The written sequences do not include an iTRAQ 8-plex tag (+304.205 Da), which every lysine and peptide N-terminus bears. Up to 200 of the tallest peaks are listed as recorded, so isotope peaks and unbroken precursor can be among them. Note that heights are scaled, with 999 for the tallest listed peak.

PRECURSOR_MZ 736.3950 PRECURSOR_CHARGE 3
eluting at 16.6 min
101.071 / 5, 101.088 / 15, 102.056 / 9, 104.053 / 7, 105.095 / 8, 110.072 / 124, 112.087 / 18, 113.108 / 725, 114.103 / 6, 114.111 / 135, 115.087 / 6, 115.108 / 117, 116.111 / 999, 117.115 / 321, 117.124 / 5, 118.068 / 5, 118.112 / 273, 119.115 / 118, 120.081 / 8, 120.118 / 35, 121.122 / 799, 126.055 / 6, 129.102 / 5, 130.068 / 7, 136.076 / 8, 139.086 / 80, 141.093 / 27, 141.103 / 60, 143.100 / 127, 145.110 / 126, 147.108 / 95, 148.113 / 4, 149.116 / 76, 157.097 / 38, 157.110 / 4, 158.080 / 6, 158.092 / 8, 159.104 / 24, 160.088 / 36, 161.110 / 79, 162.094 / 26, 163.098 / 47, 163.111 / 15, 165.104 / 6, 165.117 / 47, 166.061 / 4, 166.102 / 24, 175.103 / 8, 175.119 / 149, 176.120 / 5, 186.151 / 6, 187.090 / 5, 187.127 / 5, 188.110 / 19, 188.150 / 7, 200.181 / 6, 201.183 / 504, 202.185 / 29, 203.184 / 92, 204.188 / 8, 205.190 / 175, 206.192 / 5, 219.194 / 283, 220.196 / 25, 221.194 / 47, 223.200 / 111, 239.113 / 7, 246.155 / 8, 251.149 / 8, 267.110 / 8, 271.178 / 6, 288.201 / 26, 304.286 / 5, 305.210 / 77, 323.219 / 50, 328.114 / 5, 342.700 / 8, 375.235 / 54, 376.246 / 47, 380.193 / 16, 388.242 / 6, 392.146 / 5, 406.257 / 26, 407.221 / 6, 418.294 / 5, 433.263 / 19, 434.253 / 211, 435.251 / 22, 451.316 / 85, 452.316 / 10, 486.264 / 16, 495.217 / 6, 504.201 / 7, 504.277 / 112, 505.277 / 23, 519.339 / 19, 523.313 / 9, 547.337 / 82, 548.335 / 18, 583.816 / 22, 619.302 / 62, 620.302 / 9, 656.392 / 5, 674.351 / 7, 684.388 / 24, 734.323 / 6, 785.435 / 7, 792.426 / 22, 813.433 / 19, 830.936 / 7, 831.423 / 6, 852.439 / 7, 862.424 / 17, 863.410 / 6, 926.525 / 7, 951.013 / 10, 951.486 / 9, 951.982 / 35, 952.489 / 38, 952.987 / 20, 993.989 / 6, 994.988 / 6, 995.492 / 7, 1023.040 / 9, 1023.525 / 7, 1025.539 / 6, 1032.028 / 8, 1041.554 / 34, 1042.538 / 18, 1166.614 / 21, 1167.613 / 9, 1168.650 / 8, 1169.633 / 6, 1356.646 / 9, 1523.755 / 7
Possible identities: {"EIHELDKDDESLR": "firm, 99%"}
Molecular formula: C80[13C]14H155N25[15N]2O33 | Precursor error: -2.7 ppm | Share of listed intensity explained: 63% | Backbone bonds with an ion: 12 of 12 | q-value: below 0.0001 | From protein: Rho GDP-dissociation inhibitor 1 (ARHGDIA, A0A3Q1EYY4) | Protein positions: 36-48 | Stretches of unproven order: none
Explained peaks: 116.111 reporter, 121.122 reporter, 113.108 reporter, 117.115 reporter, 118.112 reporter, 434.253 b1, 175.119 y1, 114.111 reporter, 110.072 imm H, 119.115 reporter, 115.108 reporter, 504.277 y4, 547.337 b2, 305.210 tag ion, 619.302 y5, 375.235 y3, 952.489 b11-17^2 iso1, 951.982 b11-17^2, 120.118 reporter, 1041.554 b6, 406.257 a1, 288.201 y2, 684.388 b3, 505.277 y4 iso1, 583.816 y7^2, 1166.614 y7, 952.987 b11-17^2 iso2, 813.433 b4, 519.339 a2, 112.087 imm R-17, 548.335 b2 iso1, 380.193 internal-IHE, 486.264 y4-18, 620.302 y5 iso1, 102.056 imm E, 1167.613 y7 iso1, 951.486 b11-18^2, 158.092 y1-17, 342.700 b3^2, 926.525 b5, 830.936 y11^2, 1023.525 b6-18, 852.439 b9^2, 1523.755 y10, 407.221 b4^2, 495.217 internal-HELD, 114.103 reporter, 734.323 y6, 271.178 y2-17, 656.392 a3, 176.120 y1 iso1

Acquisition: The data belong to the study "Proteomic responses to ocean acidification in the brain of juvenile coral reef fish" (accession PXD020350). Sample: Acanthochromis polyacanthus. The sample: material: whole brain; time: juvenile, 5 weeks old; extract: protein, tryptic peptides, SCX fractionated; mixed channels: control and elevated CO2 (short-term, long-term, inter-generational) for sensitive and tolerant parental phenotypes. Peptides were produced with trypsin as the protease. The instrument was Q Exactive HF.